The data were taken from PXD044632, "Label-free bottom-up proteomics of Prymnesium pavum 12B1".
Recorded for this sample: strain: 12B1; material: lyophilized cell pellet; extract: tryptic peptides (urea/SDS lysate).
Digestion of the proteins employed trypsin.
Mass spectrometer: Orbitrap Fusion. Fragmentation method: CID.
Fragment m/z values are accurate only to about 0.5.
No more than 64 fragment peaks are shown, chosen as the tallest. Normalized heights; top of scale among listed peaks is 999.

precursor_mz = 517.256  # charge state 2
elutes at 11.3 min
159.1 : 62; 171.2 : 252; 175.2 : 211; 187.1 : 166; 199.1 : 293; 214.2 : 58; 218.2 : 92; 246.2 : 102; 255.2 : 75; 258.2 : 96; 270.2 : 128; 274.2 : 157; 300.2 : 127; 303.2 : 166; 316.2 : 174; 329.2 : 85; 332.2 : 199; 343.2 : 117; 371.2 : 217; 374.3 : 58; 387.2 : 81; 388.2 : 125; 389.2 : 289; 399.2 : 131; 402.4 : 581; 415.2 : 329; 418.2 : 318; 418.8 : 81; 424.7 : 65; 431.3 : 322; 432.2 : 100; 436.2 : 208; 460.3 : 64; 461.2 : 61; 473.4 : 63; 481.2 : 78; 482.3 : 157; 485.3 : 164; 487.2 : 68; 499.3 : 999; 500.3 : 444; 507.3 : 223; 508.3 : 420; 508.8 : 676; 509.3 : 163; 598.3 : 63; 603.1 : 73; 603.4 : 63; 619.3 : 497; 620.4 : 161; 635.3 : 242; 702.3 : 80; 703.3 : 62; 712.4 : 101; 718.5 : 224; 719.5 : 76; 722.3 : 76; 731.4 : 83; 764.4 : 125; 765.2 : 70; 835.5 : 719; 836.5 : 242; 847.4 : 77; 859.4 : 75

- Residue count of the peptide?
  Residue count: 9.

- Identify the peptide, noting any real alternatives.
  VVAEQANM[Oxidation]R (near certain, 99%)

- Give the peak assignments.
  a2 171.2; y1 175.2; b2 199.1; b3 270.2; b4 399.2; y3-H2O or y7++ 418.2; y3 436.2; y4 507.3; precursor-H2O++ 508.3; b6 598.3; y5 635.3; b7 712.4; y6 764.4; y6 M+1 765.2; y7 835.5; y7 M+1 836.5; b8 859.4

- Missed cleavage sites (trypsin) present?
  None present.